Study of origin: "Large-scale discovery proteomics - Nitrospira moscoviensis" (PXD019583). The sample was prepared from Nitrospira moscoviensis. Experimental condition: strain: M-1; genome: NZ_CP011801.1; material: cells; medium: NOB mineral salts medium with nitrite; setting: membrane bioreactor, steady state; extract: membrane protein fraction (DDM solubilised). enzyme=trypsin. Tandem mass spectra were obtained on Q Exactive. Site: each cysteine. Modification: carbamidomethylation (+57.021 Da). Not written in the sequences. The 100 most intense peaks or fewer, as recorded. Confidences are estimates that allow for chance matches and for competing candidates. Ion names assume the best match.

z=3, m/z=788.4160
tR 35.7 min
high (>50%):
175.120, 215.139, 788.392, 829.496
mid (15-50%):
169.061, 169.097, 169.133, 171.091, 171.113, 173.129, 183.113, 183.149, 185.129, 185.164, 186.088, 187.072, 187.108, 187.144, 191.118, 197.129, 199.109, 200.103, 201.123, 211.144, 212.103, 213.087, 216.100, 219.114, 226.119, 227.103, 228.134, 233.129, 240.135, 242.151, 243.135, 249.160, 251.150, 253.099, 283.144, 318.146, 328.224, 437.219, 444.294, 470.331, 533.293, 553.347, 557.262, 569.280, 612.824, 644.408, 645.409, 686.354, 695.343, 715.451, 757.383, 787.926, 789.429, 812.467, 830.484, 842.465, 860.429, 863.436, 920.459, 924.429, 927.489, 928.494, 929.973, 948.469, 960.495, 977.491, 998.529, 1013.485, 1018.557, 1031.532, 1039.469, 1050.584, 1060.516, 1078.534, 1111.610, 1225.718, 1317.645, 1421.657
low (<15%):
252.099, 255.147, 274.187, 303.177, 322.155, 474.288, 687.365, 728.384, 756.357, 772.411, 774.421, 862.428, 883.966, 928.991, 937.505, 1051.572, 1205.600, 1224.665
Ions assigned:
* 175.120 = y1
* 829.496 = y8
* 644.408 = y6
* 860.429 = b16(2+)
* 960.495 = b18(2+)
* 920.459 = b8
* 715.451 = y7
* 1078.534 = b10
* 977.491 = b9
* 1060.516 = b10-H2O
* 444.294 = y4
* 1421.657 = b13
* 757.383 = b7
* 812.467 = y8-NH3
* 645.409 = y6+i
* 686.354 = b6
* 937.505 = y18-H2O(2+)
* 274.187 = y2
Candidate peptides:
#1 DSLRVDAYGTVDELNASIGIVR | 99%
Error: +5.6 ppm
Matched intensity: 23%
Bond coverage: 12 of 21
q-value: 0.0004
Organism: Nitrospira moscoviensis
Order not fixed by the main ion series: D1-D6, V11-E13, S17-I18, G19-I20